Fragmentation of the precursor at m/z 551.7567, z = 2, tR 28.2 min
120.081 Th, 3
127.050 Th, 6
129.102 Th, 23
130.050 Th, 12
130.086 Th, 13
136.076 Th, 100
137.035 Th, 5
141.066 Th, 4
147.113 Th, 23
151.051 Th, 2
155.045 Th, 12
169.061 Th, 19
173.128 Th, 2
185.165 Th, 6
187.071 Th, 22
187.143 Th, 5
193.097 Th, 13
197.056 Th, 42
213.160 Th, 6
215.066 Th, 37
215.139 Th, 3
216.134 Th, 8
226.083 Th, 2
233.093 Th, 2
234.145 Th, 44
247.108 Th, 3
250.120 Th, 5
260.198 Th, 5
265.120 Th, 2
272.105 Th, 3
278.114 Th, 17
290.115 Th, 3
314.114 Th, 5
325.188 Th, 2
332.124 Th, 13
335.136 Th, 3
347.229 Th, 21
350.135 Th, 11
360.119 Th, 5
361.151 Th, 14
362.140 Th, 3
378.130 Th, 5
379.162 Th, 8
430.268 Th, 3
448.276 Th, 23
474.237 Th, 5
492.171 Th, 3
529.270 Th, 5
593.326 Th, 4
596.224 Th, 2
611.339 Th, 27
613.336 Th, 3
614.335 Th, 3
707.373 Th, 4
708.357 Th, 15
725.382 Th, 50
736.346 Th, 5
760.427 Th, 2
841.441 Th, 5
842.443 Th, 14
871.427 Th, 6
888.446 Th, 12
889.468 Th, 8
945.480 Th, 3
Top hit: (ac)-DGYNYTLSK [85%]; else another sequence or form [15%]
Mods: acetylation on the N-terminus
Formula: C49H71N11O18
Theoretical neutral mass: 1101.4979 Da
Error: +0.9 ppm
Bonds covered: 7 of 8
From protein: Protein S100-A11 (S100A11, P31949)
Protein positions: 28-36
Protein's organism: Homo sapiens
Measured neutral mass: 1101.499 Da
Residues the ladder does not order: D1-G2
Identified fragments: y_1-H2O = 129.102, a_1 = 130.050, y_1-NH3 = 130.086, immonium Y = 136.076, y_1 = 147.113, a_2 = 187.071, int. TL-CO = 187.143, b_2-H2O = 197.056, b_2 = 215.066, int. TL = 215.139, y_2-H2O = 216.134, y_2 = 234.145, int. YT-H2O = 247.108, int. YN-CO = 250.120, int. YT = 265.120, int. YN = 278.114, int. GYN = 335.136, y_3 = 347.229, a_3 = 350.135, b_3-H2O = 360.119, int. NYT-H2O = 361.151, b_3 = 378.130, int. NYT = 379.162, y_4-H2O = 430.268, y_4 = 448.276, b_4 = 492.171, y_5-H2O = 593.326, y_5 = 611.339, y_6-H2O = 707.373, y_6-NH3 = 708.357, y_6 = 725.382, y_7-NH3 = 871.427, y_7 = 888.446

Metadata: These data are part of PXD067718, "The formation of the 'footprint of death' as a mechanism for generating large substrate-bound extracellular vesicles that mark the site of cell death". The biological source of the sample is Homo sapiens. Conditions of this sample: strain: A431; treatment: BH3-mimetic cocktail (ABT-737 plus S63845); dose: 2.5 µM ABT-737, 0.5 µM S63845. Digestion enzyme: trypsin. Setup: Orbitrap Eclipse, HCD.